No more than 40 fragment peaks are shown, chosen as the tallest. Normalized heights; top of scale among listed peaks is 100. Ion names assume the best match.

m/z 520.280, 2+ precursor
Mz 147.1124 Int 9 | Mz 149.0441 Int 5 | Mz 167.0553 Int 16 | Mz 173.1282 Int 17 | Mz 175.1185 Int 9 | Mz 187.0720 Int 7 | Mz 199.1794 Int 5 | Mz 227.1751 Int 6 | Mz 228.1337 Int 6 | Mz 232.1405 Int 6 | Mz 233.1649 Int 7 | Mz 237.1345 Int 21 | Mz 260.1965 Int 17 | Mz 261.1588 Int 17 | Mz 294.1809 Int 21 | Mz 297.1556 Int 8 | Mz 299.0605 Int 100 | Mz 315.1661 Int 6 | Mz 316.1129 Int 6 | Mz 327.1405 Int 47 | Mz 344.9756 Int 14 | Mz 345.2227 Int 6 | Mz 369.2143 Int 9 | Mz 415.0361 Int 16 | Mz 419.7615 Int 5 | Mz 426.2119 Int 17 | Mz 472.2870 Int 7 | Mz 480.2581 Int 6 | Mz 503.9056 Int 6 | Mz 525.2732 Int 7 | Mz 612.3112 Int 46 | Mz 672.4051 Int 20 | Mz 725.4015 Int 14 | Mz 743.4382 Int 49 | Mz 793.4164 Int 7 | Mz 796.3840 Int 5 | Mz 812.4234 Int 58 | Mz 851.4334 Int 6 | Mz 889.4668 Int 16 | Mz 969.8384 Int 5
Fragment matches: 228.1337 (b3); 297.1556 (b4-H2O); 315.1661 (b4); 327.1405 (y3); 426.2119 (y4); 525.2732 (y5); 612.3112 (y6); 725.4015 (y7); 812.4234 (y8)
Best hit: AGVSISVVHGN
How sure: very high
PTMs: none; Monoisotopic mass: 1038.5458 Da; Backbone bonds with an ion: 6 of 10; Neutral mass: 1038.545 Da; Cleavage: one end was not made by the enzyme

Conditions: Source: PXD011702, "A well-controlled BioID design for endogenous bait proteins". Sample species: Homo sapiens. Sample conditions: strain: HCT116; material: cells; treatment: doxorubicin and biotin; dose: doxorubicin 1 µM; biotin 50 µM; time: 24 h; medium: McCoy's 5A with dialyzed FBS; extract: streptavidin enrichment of biotinylated proteins. Proteins were subjected to digestion with trypsin. Mass spectrometer: Q Exactive. Fragments with a clear isotope pattern were recalculated as singly charged ions.